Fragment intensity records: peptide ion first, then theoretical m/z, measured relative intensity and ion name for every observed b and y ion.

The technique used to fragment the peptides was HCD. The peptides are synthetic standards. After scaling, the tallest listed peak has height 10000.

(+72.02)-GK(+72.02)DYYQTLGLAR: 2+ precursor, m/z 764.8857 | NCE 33
130.050=308 [b1]
175.119=3794 [y1]
246.156=2297 [y2]
330.166=7886 [b2]
359.240=1023 [y3]
416.262=5098 [y4]
445.193=10000 [b3]
529.346=1826 [y5]
608.256=1740 [b4]
630.393=4358 [y6]
700.364=909 [y11++]
758.452=5884 [y7]
771.320=569 [b5]
921.515=9771 [y8]
1000.426=215 [b7]
1084.579=4680 [y9]
1199.605=6465 [y10]

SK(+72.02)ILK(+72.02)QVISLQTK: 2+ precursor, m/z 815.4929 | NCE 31
147.113=2681 [y1]
248.160=6450 [y2]
288.155=1857 [b2]
376.219=129 [y3]
401.239=10000 [b3]
514.324=967 [b4]
558.835=2083 [y9++]
615.377=66 [y10++]
627.887=81 [b10++]
689.419=4697 [y6]
691.916=66 [b11++]
714.440=856 [b5]
742.440=42 [b12++]
916.546=7295 [y8]
941.567=429 [b7]
1116.662=8823 [y9]
1229.746=4353 [y10]
1342.830=60 [y11]

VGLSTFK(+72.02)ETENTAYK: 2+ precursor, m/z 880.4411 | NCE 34
147.113=5610 [y1]
157.097=2910 [b2]
270.181=2290 [b3]
310.176=5244 [y2]
357.213=2415 [b4]
381.213=2274 [y3]
482.261=3323 [y4]
578.280=1053 [y9++]
596.304=2615 [y5]
725.346=3083 [y6]
826.394=7104 [y7]
955.437=8076 [y8]
1155.553=10000 [y9]
1302.621=5146 [y10]
1403.669=2712 [y11]
1490.701=2502 [y12]

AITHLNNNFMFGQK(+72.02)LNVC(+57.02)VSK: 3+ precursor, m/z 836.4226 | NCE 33
147.113=8062 [y1]
234.145=6855 [y2]
423.235=4001 [b4]
764.405=3835 [b7]
878.448=10000 [b8]
1025.516=8472 [b9]
1156.557=9097 [b10]

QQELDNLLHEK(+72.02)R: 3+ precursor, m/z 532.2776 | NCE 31
175.119=1873 [y1]
252.642=18 [y3++]
257.124=454 [b2]
321.172=4207 [y4++]
375.235=2710 [y2]
377.714=1388 [y5++]
386.167=403 [b3]
434.256=1307 [y6++]
491.277=3425 [y7++]
504.278=3887 [y3]
548.791=6260 [y8++]
605.333=3469 [y9++]
641.337=10000 [y4]
669.854=2842 [y10++]
710.857=18 [b11++]
728.321=282 [b6]
733.884=160 [y11++]
754.421=4053 [y5]
841.405=38 [b7]
867.505=471 [y6]
981.548=266 [y7]
1096.575=213 [y8]
1209.659=27 [y9]

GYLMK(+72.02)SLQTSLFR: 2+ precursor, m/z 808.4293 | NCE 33
175.119=3948 [y1]
435.271=794 [y3]
522.303=1729 [y4]
623.351=994 [y5]
665.333=2484 [b5]
721.373=1508 [b12++]
751.410=10000 [y6]
865.449=894 [b7]
993.507=229 [b8]
1094.555=195 [b9]
1441.740=303 [b12]

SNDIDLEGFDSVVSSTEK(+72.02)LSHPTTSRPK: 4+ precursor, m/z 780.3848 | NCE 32
147.113=755 [y1]
202.082=2839 [b2]
244.166=507 [y2]
317.109=4521 [b3]
393.727=202 [y7++]
400.267=115 [y3]
430.193=1672 [b4]
441.917=83 [y11+++]
462.257=750 [y8++]
484.932=134 [y12+++]
487.299=497 [y4]
505.773=563 [y9++]
518.614=56 [y13+++]
545.220=1201 [b5]
562.315=641 [y10++]
588.346=190 [y5]
609.658=95 [y16+++]
658.304=1187 [b6]
662.373=1790 [y11++]
689.394=477 [y6]
726.894=918 [y12++]
777.418=1310 [y13++]
786.447=4363 [y7]
820.934=2773 [y14++]
844.368=544 [b8]
864.450=10000 [y15++]
897.115=204 [y24+++]
913.984=6177 [y16++]
923.506=913 [y8]
963.518=537 [y17++]
991.437=464 [b9]
998.455=51 [b18++]
1007.034=308 [y18++]
1010.538=1716 [y9]
1064.548=537 [y19++]
1106.464=226 [b10]
1123.622=583 [y10]
1138.082=177 [y20++]
1166.593=832 [y21++]
1193.496=398 [b11]
1231.114=156 [y22++]
1287.656=55 [y23++]
1292.564=222 [b12]
1323.738=199 [y11]
1452.781=41 [y12]
1553.828=22 [y13]
1565.697=86 [b15]

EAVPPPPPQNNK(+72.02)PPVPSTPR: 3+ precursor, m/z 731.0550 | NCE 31
175.119=2020 [y1]
201.087=4619 [b2]
279.156=477 [y5++]
300.155=908 [b3]
373.219=279 [y3]
377.216=139 [y7++]
397.208=332 [b4]
425.743=6704 [y8++]
460.251=173 [y4]
494.261=625 [b5]
525.801=507 [y9++]
557.304=3013 [y5]
591.314=41 [b6]
656.373=73 [y6]
671.344=754 [b12++]
753.425=1521 [y7]
800.926=751 [y14++]
849.452=2059 [y15++]
850.478=10000 [y8]
897.979=1251 [y16++]
946.505=1835 [y17++]
1050.594=31 [y9]
1164.637=1534 [y10]
1697.897=128 [y15]

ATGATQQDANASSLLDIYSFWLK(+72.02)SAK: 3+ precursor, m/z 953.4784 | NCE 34
147.113=6294 [y1]
218.150=2216 [y2]
230.114=2983 [b3]
305.182=10000 [y3]
402.198=2847 [b5]
505.298=8018 [y4]
618.382=5537 [y5]
804.461=4023 [y6]
951.530=4832 [y7]
1038.562=5762 [y8]

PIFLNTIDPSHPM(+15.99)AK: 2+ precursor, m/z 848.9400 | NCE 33
147.113=768 [y1]
211.144=9805 [b2]
218.150=411 [y2]
358.213=9976 [b3]
365.185=445 [y3]
462.238=7705 [y4]
471.297=1892 [b4]
585.340=957 [b5]
599.297=868 [y5]
613.795=170 [y11++]
686.329=222 [y6]
686.387=504 [b6]
743.872=528 [y13++]
783.382=10000 [y7]
800.414=160 [y14++]
898.409=3333 [y8]
914.498=1176 [b8]
1011.493=2036 [y9]
1112.541=2322 [y10]
1226.583=3435 [y11]
1235.642=984 [b11]
1339.667=1726 [y12]
1486.736=1715 [y13]

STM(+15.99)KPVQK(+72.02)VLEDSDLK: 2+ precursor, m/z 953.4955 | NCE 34
147.113=2729 [y1]
260.197=3096 [y2]
462.256=1453 [y4]
464.217=648 [b4]
577.283=1890 [y5]
706.325=1292 [y6]
819.409=2245 [y7]
918.478=1628 [y8]
1118.594=1703 [y9]
1246.652=826 [y10]
1442.774=10000 [y12]

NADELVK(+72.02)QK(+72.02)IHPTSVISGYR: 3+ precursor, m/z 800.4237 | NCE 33
175.119=626 [y1]
186.087=3262 [b2]
301.114=1241 [b3]
338.182=81 [y2]
395.204=242 [y3]
430.157=2178 [b4]
482.236=629 [y4]
490.264=228 [y9++]
543.241=1098 [b5]
558.793=809 [y10++]
595.320=634 [y5]
615.336=135 [y11++]
642.309=253 [b6]
694.388=297 [y6]
715.394=1237 [y12++]
779.423=1774 [y13++]
781.420=565 [y7]
842.425=115 [b7]
879.481=4998 [y14++]
882.468=635 [y8]
929.015=3027 [y15++]
979.521=10000 [y9]
985.557=1198 [y16++]
1050.078=616 [y17++]
1107.592=961 [y18++]
1116.580=5586 [y10]
1143.110=55 [y19++]
1170.600=48 [b9]
1229.664=1836 [y11]
1429.780=925 [y12]
1557.838=538 [y13]
1757.954=230 [y14]
1857.023=46 [y15]